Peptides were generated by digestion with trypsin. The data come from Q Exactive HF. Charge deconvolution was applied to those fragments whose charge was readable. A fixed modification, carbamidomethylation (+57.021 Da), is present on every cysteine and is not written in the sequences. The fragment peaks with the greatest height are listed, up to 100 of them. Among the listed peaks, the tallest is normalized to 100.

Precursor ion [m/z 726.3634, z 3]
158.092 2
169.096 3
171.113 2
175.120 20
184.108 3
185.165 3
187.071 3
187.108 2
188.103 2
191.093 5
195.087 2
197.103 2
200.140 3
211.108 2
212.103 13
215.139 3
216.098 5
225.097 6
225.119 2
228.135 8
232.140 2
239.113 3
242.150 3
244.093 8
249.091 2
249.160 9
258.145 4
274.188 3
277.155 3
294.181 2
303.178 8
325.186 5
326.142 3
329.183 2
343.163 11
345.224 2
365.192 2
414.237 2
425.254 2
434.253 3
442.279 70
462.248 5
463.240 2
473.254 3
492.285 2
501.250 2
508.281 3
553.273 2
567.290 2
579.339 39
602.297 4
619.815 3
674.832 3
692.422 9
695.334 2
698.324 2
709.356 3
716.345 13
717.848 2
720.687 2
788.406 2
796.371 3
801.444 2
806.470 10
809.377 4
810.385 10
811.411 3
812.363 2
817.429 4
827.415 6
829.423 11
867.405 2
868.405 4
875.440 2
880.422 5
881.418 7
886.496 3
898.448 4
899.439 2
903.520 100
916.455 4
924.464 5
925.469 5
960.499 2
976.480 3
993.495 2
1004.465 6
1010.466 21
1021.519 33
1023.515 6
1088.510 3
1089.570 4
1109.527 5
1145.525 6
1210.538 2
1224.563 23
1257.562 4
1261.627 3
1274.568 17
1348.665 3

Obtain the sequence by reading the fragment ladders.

Neutral precursor mass: 2176.068 Da, from m/z 726.3634 at charge 3+.

y series (read from the C-terminus; start 19.018, water plus a proton):
y1 175.120: +156.102 = R
y2 274.188: +99.068 = V
y3 345.224: +71.036 = A
y4 442.279: +97.055 = P
y5 579.339: +137.060 = H
y6 692.422: +113.083 = L/I
y7 806.470: +114.048 = N
y8 903.520: +97.050 = P
y10 1089.570: +186.050 = a gap that could be A + D, or E + G
y12 1261.627: +172.057 = a gap that could be D + G
y13 1348.665: +87.038 = S
From the last y ion up to MH+: 828.41 = a stretch of undetermined residues

b series, read from the N-terminus, beginning at a proton (1.007):
b2 277.155: +276.148 = a gap that could be L/I + Y
b4 501.250: +224.095 = a gap that could be H + S
b5 602.297: +101.047 = T
b6 716.345: +114.048 = N
b7 829.423: +113.078 = L/I
b8 916.455: +87.032 = S
b10 1088.510: +172.055 = a gap that could be D + G
b11 1145.525: +57.015 = G
b12 1274.568: +129.043 = E

So far the sequence reads [276.148][224.095]TNLS[172.055]GEPNLHPAVR, with masses in place of the unread parts. L = Leu or Ile.

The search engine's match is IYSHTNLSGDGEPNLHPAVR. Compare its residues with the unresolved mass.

276.148 Da is IY, whose residues add up to 276.147.
224.095 Da is SH, whose residues add up to 224.091.
172.055 Da is GD, whose residues add up to 172.048.
Its calculated mass is 2176.066 Da, and the precursor gives 2176.068.

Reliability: 99%
Peaks accounted for: y1 175.120, y2 274.188, y3 345.224, y4 442.279, y5 579.339, y6 692.422, y7 806.470, y8 903.520, y10 1089.570, y12 1261.627, y13 1348.665, y13++ 674.832, y15++ 788.406, b2 277.155, b4 501.250, b5 602.297, b6 716.345, b7 829.423, b8 916.455, b10 1088.510, b11 1145.525, b12 1274.568, b16++ 868.405, y1-NH3 158.092, y4-NH3 425.254, y8-NH3 886.496, b6-H2O 698.324, b7-H2O 811.411, b8-H2O 898.448, b8-NH3 899.439, a2 249.160, a4 473.254, precursor-NH3+++ 720.687, internal PA 169.096, internal AV 171.113, internal PN-CO 184.108, internal GE 187.071, internal TN-CO 188.103, internal SH-CO 197.103, internal NL-CO 200.140, internal PN 212.103, internal TN 216.098, internal SH 225.097, internal NL 228.135, internal HT 239.113, internal LSG 258.145, internal PNL 325.186, internal TNL 329.183, internal NLH 365.192, internal PNLH 462.248